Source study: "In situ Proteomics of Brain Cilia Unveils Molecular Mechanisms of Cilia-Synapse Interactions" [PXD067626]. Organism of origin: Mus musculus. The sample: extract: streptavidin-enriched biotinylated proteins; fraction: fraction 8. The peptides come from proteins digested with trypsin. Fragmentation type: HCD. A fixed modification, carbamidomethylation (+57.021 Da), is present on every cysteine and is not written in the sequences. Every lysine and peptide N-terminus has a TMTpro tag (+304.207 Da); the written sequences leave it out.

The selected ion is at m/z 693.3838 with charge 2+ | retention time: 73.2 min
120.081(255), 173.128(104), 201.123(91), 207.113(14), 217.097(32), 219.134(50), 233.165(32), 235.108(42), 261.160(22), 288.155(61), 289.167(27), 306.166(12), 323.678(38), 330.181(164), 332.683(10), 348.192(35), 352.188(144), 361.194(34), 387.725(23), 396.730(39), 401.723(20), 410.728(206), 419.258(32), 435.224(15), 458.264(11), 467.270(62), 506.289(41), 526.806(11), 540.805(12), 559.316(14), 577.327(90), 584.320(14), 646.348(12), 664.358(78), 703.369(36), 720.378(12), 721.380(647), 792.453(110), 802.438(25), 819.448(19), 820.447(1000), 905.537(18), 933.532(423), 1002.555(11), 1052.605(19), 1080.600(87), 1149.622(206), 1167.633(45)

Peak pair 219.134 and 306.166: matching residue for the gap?
The separation is 87.032, consistent with serine (S) at residue mass 87.032.

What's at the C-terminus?
Serine, written S.

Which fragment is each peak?
219.134 is y2 | 306.166 is y3 | 419.258 is b1 | 506.289 is b2 | 577.327 is b3 | 664.358 is b4 | 721.380 is b5 | 820.447 is b6 | 933.532 is b7 | 1080.600 is b8 | 1167.633 is b9 | 201.123 is y2-18 | 288.155 is y3-18 | 435.224 is y4-18 | 559.316 is b3-18 | 646.348 is b4-18 | 703.369 is b5-18 | 802.438 is b6-18 | 1149.622 is b9-18 | 792.453 is a6 | 905.537 is a7 | 1052.605 is a8 | 207.113 is internal FS-28 | 217.097 is internal FS-18 | 233.165 is internal LF-28 | 235.108 is internal FS | 261.160 is internal LF | 330.181 is internal LFS-18 | 348.192 is internal LFS | 120.081 is immonium F

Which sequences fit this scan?
NSASGVLFSLS (very strong)

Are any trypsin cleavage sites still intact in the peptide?
No site was missed.

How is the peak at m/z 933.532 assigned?
Identity of m/z 933.532: b7 - the first 7 residues (NSASGVL), charge 1+.

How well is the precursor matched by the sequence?
Theoretical m/z = 693.3834, thus error = +0.5 ppm.